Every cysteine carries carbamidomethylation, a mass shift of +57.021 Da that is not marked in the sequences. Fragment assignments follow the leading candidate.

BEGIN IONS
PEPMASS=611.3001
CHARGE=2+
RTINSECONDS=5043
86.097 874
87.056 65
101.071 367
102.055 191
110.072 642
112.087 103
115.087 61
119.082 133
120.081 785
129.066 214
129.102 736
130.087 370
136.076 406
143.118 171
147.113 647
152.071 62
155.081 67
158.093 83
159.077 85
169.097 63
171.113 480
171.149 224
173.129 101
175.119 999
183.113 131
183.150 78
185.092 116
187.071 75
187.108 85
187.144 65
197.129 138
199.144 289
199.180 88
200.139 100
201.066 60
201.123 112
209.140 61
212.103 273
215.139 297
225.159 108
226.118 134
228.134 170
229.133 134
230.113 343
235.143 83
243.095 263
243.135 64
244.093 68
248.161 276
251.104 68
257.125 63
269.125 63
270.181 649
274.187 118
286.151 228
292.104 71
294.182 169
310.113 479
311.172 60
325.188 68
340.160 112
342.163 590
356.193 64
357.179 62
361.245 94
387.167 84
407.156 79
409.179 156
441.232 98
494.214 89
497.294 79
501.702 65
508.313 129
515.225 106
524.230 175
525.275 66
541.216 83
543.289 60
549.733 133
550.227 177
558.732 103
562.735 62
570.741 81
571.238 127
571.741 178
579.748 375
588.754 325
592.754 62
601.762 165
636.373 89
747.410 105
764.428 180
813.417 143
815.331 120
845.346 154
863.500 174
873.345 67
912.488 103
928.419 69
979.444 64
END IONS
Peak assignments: 147.113 = y1 +K | 294.182 = y2 +F | 813.417 = y6 | 912.488 = y7 +V | 525.275 = y8++ +H | 310.113 = b3 +DGH | 409.179 = b4 +V | 815.331 = b7 +YEN | 928.419 = b8 +L | 129.102 = y1-H2O | 130.087 = y1-NH3 | 292.104 = b3-H2O | 357.179 = internal-ENL | 407.156 = internal-YEN | 86.097 = Imm-L/I | 87.056 = Imm-N | 102.055 = Imm-E | 110.072 = Imm-H | 120.081 = Imm-F | 136.076 = Imm-Y
Putative peptide: DGHVYENLFK, probability 0.99
PTMs: none
Molecular formula: C56H80N14O17
Calculated monoisotopic mass: 1220.5826 Da
Precursor error: +2.5 ppm
Intensity explained: 33%
Bond coverage: 6 of 9
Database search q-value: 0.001
Residues whose order the peaks leave open: D1-G2, Y5-N7
Likely interfering peptide: GATQVQQFLTK/2 at m/z 610.84, with 129.066 = b2 | 230.113 = b3 | 248.161 = y2 | 361.245 = y3 | 508.313 = y4 | 636.373 = y5 | 764.428 = y6 | 863.500 = y7

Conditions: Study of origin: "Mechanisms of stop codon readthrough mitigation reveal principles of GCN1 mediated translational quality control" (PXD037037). Organisms in this study: Caenorhabditis elegans and Homo sapiens. Protein cleavage by trypsin. Spectra from Q Exactive HF, fragmentation method HCD.